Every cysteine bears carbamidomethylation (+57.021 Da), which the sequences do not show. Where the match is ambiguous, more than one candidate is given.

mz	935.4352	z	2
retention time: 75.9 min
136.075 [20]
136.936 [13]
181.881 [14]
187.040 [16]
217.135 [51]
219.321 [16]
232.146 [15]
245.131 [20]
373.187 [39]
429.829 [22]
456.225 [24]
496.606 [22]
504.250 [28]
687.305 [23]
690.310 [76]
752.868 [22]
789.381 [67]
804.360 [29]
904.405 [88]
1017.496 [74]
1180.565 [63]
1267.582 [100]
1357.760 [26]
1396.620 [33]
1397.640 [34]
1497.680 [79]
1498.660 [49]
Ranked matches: {"MIQTQ(deam)SYLDVADNSGAR": "high, 99%"}
Elemental formula: C77H124N22O30S
Theoretical neutral mass: 1868.8574 Da
Intensity explained: 74%
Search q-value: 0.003
Marked peaks:
136.075 [20] immonium Y
136.936 [13] unassigned
181.881 [14] unassigned
187.040 [16] unassigned
217.135 [51] a_2+
219.321 [16] unassigned
232.146 [15] unassigned
245.131 [20] b_2+
373.187 [39] b_3+
429.829 [22] unassigned
456.225 [24] b_4-H2O+
496.606 [22] unassigned
504.250 [28] y_5+
687.305 [23] unassigned
690.310 [76] b_6+
752.868 [22] unassigned
789.381 [67] y_8+
804.360 [29] y_15-H2O++
904.405 [88] y_9+
1017.496 [74] y_10+
1180.565 [63] b_10+
1267.582 [100] y_12+
1357.760 [26] unassigned
1396.620 [33] y_13+
1397.640 [34] unassigned
1497.680 [79] y_14+
1498.660 [49] unassigned

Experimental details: The sample: organism: bacterioplankton community (unclassified bacteria); material: seawater, 0.2-3 µm filter fraction (free-living bacteria); setting: coastal North Sea, 1 m depth, spring phytoplankton bloom; time: sampling day 7; time of day: 9 pm (late); fraction: gel slice 19. The proteins had been digested by trypsin. The instrument in this experiment was Q Exactive; ions were fragmented by HCD.